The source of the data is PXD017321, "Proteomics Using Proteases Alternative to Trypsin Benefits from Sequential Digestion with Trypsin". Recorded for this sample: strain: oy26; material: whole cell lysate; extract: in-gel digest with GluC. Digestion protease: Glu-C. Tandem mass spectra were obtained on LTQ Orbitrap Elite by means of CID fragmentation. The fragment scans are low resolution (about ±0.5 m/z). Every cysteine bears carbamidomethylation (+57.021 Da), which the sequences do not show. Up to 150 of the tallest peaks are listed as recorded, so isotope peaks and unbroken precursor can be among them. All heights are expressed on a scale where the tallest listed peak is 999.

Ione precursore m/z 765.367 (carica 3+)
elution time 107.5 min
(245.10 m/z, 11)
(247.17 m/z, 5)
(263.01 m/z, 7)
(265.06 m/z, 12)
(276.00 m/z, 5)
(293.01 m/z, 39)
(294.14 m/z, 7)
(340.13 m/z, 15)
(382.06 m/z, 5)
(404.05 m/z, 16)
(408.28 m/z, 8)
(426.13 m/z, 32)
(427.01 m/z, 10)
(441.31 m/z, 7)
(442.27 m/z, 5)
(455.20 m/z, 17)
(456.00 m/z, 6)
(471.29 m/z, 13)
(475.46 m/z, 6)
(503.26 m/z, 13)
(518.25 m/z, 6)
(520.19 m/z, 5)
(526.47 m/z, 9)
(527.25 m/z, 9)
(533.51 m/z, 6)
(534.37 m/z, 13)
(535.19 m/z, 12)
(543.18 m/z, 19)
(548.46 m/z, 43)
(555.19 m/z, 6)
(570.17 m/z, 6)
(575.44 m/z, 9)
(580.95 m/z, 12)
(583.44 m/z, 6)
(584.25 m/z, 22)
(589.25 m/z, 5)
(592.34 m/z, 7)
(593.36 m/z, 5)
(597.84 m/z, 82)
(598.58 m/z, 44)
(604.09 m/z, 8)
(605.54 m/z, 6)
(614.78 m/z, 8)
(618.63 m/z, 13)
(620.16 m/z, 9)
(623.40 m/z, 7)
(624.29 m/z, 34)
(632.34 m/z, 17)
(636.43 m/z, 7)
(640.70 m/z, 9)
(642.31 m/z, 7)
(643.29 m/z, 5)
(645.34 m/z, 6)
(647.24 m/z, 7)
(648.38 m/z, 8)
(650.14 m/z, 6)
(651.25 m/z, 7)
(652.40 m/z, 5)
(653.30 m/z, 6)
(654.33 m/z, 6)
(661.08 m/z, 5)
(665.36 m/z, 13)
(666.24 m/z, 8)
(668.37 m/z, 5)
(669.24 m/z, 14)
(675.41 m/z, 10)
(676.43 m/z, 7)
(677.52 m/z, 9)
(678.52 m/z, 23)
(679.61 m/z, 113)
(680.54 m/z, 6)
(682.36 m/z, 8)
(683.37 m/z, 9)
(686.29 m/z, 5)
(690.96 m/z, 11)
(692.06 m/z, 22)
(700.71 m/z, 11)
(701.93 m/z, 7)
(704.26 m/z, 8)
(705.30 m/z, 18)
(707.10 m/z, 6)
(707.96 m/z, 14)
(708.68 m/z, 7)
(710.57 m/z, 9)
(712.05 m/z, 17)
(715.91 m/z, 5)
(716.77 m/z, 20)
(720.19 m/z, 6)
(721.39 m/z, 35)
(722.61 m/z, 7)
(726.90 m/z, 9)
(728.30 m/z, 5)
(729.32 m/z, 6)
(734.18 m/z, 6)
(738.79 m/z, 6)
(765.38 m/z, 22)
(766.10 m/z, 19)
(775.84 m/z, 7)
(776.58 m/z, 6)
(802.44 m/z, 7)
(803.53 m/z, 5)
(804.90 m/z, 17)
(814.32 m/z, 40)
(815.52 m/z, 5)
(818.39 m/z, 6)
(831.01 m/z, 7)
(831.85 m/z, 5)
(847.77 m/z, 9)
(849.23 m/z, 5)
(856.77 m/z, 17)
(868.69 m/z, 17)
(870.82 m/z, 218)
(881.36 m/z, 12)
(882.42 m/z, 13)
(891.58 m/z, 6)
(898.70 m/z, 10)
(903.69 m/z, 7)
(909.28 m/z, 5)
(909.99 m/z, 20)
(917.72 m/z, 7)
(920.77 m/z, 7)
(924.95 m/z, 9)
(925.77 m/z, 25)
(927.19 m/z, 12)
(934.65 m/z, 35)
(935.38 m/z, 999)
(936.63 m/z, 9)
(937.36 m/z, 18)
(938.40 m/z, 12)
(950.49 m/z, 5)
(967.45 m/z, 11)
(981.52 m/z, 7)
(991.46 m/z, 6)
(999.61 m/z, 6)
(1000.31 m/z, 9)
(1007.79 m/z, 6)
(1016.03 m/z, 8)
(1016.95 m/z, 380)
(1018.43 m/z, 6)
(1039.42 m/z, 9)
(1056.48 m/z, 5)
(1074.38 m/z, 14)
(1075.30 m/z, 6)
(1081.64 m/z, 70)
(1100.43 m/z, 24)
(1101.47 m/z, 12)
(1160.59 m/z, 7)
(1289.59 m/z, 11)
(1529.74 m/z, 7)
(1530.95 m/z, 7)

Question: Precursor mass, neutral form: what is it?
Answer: It is 2293.079 Da, since (m/z − 1.00728) × 3 gives that value.

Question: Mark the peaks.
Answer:
426.13 y(3)+
1100.43 y(9)+
548.46 b(9)++
597.84 b(10)++
679.61 b(11)++
814.32 b(14)++
870.82 b(15)++
935.38 b(16)++
1016.95 b(17)++
427.01 y(3)+ isotope
1101.47 y(9)+ isotope

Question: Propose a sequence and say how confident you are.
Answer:
1. ARLNHIGFWVYGDPLEYED (prob. 99%)

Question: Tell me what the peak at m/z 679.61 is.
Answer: Peak at m/z 679.61, assigned b(11)++: the first 11 residues (ARLNHIGFWVY), charge 2+.

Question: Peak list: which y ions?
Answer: y3 and y9.